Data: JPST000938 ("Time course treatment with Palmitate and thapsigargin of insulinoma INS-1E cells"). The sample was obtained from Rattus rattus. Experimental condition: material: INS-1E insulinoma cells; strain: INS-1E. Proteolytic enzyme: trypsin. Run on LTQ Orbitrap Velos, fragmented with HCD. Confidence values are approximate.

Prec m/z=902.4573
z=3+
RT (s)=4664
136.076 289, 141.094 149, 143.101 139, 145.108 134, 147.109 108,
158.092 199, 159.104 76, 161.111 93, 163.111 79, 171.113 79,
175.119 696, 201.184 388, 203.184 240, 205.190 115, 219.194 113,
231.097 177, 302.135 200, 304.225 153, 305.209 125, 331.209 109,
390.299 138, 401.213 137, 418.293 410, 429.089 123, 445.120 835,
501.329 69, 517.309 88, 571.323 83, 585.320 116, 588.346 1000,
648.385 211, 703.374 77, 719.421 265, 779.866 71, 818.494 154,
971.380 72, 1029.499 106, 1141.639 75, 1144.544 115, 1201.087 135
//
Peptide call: [iTRAQ8plex]-LTEAVVTEYLNSGNANDAVSGVR + a sodium ion in place of a proton (+21.982 Da) (site open)
Conf.: 0.40
Close rivals: none of these (0.60)
Neutral mass: 2704.350 Da
Peak annotations: 136.076 = imm(Y) | 158.092 = y(1)-NH3 | 171.113 = int AV | 175.119 = y(1) | 231.097 = int TE | 302.135 = int TEA | 305.209 = whole tag | 331.209 = y(3) | 390.299 = a(1) | 401.213 = y(4)-NH3 | 418.293 = b(1) | 501.329 = b(2)-H2O | 517.309 = y(5) | 571.323 = y(6)-NH3 | 588.346 = y(6) | 648.385 = b(3) | 703.374 = y(7) | 719.421 = b(4) | 818.494 = b(5) | 1029.499 = y(20)(2+) | 1144.544 = y(22)(2+)